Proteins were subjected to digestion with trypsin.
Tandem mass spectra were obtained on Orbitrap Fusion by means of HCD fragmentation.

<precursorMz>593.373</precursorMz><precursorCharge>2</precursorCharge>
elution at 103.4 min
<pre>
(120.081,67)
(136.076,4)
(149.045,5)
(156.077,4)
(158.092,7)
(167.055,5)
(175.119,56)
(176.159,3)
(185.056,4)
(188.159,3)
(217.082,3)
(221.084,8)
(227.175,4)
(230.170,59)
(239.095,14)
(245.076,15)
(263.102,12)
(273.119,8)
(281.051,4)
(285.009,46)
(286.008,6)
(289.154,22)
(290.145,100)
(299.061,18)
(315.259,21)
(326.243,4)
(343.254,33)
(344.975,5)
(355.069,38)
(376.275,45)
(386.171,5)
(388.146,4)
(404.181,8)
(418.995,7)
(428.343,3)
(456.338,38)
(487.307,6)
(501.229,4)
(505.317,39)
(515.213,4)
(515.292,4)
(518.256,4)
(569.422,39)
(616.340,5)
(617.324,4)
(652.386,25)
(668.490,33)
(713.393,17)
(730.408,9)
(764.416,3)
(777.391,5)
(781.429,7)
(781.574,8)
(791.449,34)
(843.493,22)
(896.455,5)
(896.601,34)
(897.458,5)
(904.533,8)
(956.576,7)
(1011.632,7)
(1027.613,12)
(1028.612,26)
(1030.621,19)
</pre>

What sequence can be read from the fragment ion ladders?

With m/z 593.373 and charge 2+, the precursor has a neutral mass of 1184.731 Da.

Starting from water plus a proton (19.018), the y series reads from the C-terminus:
y1 175.119: +156.101 = R
y2 290.145: +115.026 = D
y4 518.256: +228.111 = a gap, perhaps D + L/I, or E + V, or M + P
y5 617.324: +99.068 = V
y6 730.408: +113.084 = L/I
y7 843.493: +113.085 = L/I
What is left from the last y ion to MH+: 342.25 = L/I with the terminal +229.16

From the N-terminus, the b series, with one proton (1.007) as its origin:
b1 343.254: +342.247 = L/I with the terminal +229.16
b2 456.338: +113.084 = L/I
b3 569.422: +113.084 = L/I
b4 668.490: +99.068 = V
b5 781.574: +113.084 = L/I
b6 896.601: +115.027 = D
b7 1011.632: +115.031 = D
Between the last b ion and the whole peptide (MH+ - H2O): 156.10 = R

The peptide in the match is (+229.16)-ILLVLDDR, at 1184.733 Da by calculation. Telling L from I takes more than these masses.

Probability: 99%
Fragment ions:
y1-NH3	158.09
y1	175.12
internal-LL	227.18
cleaved tag	230.17
y2-NH3	273.12
y2	290.15
a1	315.26
internal-LLV	326.24
b1	343.25
y3-NH3	388.15
a2	428.34
b2	456.34
y4-NH3	501.23
y4	518.26
b3	569.42
y5	617.32
b4	668.49
y6	730.41
b5	781.57
y7	843.49
b6	896.60
b7	1011.63